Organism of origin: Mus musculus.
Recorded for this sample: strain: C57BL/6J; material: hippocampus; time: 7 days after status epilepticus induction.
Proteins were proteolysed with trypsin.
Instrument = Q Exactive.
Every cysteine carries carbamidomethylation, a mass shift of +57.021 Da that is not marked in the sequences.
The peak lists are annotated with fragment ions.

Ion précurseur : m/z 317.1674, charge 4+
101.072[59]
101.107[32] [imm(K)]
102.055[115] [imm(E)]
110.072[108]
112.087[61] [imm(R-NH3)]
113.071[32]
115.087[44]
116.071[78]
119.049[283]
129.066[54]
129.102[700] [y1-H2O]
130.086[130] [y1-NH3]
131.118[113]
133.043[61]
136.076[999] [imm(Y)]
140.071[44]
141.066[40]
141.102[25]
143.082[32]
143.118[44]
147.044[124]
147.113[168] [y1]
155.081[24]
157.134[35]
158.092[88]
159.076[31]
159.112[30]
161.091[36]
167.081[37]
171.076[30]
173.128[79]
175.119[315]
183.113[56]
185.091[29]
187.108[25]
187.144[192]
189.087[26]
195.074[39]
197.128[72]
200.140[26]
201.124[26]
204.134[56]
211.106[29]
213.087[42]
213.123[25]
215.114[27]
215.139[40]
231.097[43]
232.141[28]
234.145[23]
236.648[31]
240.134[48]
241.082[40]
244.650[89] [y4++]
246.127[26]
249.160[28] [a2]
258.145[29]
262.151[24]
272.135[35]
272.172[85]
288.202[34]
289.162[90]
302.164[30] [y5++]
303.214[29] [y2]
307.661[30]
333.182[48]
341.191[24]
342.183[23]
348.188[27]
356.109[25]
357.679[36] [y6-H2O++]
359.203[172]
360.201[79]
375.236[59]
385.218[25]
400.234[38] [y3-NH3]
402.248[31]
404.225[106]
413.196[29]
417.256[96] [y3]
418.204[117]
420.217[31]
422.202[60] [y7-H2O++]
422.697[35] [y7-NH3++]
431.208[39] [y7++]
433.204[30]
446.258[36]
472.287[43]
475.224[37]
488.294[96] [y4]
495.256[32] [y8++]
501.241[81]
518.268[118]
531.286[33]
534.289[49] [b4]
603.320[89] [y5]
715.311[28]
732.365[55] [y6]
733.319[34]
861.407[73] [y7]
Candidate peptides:
1. YLKEEDANRK	near certain, 99%
Formula: C54H88N16O19
Precursor error: -0.5 ppm
Explained intensity: 41%
Bonds covered: 8 of 9
Measured neutral mass: 1264.640 Da